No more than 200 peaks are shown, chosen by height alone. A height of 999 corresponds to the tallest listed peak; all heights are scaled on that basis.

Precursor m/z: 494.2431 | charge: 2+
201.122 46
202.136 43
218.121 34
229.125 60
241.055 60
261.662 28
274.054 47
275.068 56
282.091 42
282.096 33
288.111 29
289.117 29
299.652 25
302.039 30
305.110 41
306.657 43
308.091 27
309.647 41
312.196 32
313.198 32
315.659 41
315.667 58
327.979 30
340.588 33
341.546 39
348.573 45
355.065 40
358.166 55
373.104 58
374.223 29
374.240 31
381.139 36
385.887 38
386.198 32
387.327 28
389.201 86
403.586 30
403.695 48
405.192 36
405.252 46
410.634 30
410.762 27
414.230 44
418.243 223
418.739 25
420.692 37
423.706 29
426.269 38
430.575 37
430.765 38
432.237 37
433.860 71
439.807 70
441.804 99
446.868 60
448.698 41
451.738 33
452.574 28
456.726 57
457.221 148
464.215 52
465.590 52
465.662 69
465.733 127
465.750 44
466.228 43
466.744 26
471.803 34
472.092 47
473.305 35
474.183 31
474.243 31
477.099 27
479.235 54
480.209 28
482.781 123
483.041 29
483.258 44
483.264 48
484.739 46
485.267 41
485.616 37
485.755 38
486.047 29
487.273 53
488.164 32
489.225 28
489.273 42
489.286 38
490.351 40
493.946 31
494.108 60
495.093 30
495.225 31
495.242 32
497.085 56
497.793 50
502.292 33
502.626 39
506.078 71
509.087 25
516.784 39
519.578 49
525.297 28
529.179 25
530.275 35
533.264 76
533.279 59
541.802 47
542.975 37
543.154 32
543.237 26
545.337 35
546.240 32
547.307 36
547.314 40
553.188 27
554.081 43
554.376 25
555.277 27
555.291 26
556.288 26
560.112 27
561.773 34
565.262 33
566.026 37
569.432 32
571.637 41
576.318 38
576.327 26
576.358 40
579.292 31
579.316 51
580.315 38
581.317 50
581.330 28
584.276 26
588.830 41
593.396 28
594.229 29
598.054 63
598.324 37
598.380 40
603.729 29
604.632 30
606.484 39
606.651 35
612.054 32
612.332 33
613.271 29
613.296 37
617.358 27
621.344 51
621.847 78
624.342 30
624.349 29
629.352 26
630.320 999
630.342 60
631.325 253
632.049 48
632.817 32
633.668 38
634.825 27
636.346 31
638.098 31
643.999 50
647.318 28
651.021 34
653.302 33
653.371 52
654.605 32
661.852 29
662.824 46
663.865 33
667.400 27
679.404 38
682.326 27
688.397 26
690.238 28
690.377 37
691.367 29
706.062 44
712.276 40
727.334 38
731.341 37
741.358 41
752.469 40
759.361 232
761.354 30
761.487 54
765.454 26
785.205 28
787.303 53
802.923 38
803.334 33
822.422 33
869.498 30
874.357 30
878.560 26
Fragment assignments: nothing assigned
Shortlist: no peptide assigned
Precursor neutral mass: 986.472 Da

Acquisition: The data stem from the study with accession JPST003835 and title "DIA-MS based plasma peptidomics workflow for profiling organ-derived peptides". Material from Mus musculus was analysed. Conditions of this sample: material: liver; extract: endogenous peptide extract. No protease step here; the peptides were measured undigested. Measurements were performed with timsTOF HT as the instrument.